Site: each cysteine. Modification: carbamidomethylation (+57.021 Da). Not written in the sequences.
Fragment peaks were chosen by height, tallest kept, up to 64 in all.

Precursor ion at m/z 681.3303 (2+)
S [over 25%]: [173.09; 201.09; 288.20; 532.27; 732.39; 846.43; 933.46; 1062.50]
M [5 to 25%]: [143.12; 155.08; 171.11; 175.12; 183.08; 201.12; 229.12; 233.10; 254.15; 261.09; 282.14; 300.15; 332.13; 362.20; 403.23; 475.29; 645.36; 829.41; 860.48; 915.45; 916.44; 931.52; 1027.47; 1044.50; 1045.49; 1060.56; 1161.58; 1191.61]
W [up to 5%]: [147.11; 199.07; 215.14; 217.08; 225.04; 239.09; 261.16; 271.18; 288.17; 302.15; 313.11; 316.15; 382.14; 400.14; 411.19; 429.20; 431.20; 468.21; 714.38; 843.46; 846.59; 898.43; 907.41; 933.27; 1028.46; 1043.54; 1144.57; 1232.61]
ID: EAVESNSIEDLR, secure
Modifications: none
Chemical formula: C55H92N16O24
Theoretical neutral mass: 1360.6470 Da
Share of listed intensity explained: 79%
Bonds covered: 11 of 11
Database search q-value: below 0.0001
Measured neutral mass: 1360.646 Da
Order not fixed by the main ion series: none
Explained peaks: 173.09 (a2), 175.12 (y1), 183.08 (b2-H2O), 199.07 (int ES-H2O), 201.09 (b2), 201.12 (int SI), 217.08 (int ES), 229.12 (int VE), 271.18 (y2-NH3), 282.14 (b3-H2O), 288.20 (y2), 300.15 (b3), 316.15 (int VES), 403.23 (y3), 411.19 (b4-H2O), 429.20 (b4), 532.27 (y4), 645.36 (y5), 714.38 (y6-H2O), 732.39 (y6), 829.41 (y7-NH3), 846.43 (y7), 915.45 (y8-H2O), 916.44 (y8-NH3), 933.46 (y8), 1044.50 (y9-H2O), 1045.49 (y9-NH3), 1062.50 (y9), 1161.58 (y10), 1232.61 (y11)
Looks chimeric with: AVMEAQGSILTNK (2+, m/z 681.36): 147.11 (y1), 171.11 (b2), 261.16 (y2), 302.15 (b3), 362.20 (y3), 431.20 (b4), 475.29 (y4), 860.48 (y8), 931.52 (y9), 1060.56 (y10), 1191.61 (y11)

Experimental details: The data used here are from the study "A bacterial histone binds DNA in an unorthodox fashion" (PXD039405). Sample conditions: organism: Bdellovibrio bacteriovorus; material: cells; extract: whole cell extract; method: Q Exactive, HCD, 120 min gradient. For digestion, trypsin was used. Peptide fragmentation: HCD.